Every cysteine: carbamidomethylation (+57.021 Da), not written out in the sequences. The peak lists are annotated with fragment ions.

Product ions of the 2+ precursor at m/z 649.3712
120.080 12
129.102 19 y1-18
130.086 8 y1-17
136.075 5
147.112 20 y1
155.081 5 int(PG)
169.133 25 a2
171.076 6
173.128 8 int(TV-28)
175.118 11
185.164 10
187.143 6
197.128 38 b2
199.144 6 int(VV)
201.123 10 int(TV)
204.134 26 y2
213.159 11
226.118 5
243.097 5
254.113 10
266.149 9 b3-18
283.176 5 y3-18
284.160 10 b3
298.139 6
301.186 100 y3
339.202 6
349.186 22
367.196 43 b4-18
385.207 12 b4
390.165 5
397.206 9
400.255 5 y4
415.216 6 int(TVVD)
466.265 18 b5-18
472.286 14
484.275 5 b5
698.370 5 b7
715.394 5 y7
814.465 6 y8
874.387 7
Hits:
1) [Delta:H(2)C(2)]-LGSTVVDLSVPGK (probable, 90%)
Precursor mass error: -0.8 ppm; Share of listed intensity explained: 72%; Backbone bonds with an ion: 10 of 12; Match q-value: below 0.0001; Protein's organism: Homo sapiens; Residues whose order the peaks leave open: L1-G2, L8-S9

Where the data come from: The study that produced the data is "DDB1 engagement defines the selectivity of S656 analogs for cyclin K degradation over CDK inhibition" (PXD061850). The sample derives from Homo sapiens. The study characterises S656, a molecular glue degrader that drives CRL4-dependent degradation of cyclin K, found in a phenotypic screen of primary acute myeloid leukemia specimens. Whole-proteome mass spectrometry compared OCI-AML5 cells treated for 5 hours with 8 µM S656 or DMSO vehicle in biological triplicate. Conditions of this sample: strain: OCI-AML5; material: cells. The protein sample was treated with trypsin for digestion. Tandem mass spectra were obtained on Q Exactive HF by means of HCD fragmentation.